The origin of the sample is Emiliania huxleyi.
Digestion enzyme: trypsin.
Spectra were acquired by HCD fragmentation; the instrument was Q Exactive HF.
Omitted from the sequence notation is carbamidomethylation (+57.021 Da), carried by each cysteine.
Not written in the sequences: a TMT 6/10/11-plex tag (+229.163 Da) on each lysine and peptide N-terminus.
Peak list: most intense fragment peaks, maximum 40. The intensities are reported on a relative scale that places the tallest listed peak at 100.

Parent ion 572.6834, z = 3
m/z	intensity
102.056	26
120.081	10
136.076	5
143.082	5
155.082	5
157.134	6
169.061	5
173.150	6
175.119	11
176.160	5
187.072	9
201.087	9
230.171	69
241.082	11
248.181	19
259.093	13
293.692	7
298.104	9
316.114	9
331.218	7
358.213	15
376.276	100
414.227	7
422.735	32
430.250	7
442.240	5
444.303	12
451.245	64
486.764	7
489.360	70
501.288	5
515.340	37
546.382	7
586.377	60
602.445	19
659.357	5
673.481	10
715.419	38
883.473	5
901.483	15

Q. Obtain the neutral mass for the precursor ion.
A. 1715.028 Da; that is (m/z − 1.00728) times 3.

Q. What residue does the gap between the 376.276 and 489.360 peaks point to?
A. The gap amounts to 113.084; the matching residue is leucine or isoleucine (L/I) at residue mass 113.084.

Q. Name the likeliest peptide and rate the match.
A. TIAAEEGAAALLK, 0.99

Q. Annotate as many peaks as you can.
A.
m/z 376.276: y1
m/z 489.360: y2
m/z 602.445: y3
m/z 673.481: y4
m/z 331.218: b1
m/z 444.303: b2
m/z 515.340: b3
m/z 586.377: b4
m/z 715.419: b5
m/z 901.483: b7
m/z 883.473: b7-H2O
m/z 143.082: int AA
m/z 169.061: int EG-H2O
m/z 187.072: int EG
m/z 201.087: int AE
m/z 241.082: int EE-H2O
m/z 259.093: int EE
m/z 298.104: int EEG-H2O
m/z 316.114: int EEG
m/z 102.056: imm(E)
m/z 230.171: whole tag

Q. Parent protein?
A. Mitochondrial carrier (EMIHUDRAFT_44452, R1E4Q6), residues 209 to 221.

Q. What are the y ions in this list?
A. y1, y2, y3 and y4.